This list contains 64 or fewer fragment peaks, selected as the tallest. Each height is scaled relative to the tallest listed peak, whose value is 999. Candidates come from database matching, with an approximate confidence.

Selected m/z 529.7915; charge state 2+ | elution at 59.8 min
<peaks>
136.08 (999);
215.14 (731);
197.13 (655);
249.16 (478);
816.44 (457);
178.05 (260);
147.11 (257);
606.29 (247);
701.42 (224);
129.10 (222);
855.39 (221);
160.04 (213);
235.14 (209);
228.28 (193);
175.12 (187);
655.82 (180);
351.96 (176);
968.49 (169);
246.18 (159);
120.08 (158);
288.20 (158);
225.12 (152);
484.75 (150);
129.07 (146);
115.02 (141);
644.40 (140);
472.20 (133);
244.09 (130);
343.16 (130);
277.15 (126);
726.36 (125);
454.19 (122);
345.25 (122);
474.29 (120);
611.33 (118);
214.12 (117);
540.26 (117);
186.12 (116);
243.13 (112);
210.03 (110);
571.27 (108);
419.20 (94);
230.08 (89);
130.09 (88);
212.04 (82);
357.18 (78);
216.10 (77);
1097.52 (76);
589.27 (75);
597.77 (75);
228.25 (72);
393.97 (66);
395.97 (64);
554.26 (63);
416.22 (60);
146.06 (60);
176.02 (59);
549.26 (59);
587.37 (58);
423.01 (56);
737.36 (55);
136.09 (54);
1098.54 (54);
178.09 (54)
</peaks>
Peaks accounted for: {"129.10": "y1-H2O", "130.09": "y1-NH3", "147.11": "y1", "215.14": "a2", "225.12": "b2-H2O", "230.08": "internal DGG", "243.13": "b2", "246.18": "y2", "343.16": "internal IDGG", "345.25": "y3", "357.18": "internal GGLE", "454.19": "b5-H2O", "472.20": "b5", "474.29": "y4", "587.37": "y5", "644.40": "y6", "701.42": "y7", "816.44": "y8"}
Candidate: EIDGGLEVVK
Confidence: high
PTMs: none; Elemental formula: C46H79N11O17; Theoretical neutral mass: 1057.5655 Da; Precursor error: +2.7 ppm; Explained intensity: 32%; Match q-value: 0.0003

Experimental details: Sampled organism(s): Temnothorax nylanderi. Proteins were proteolysed with trypsin. Instrument = Q Exactive HF; fragmentation = HCD.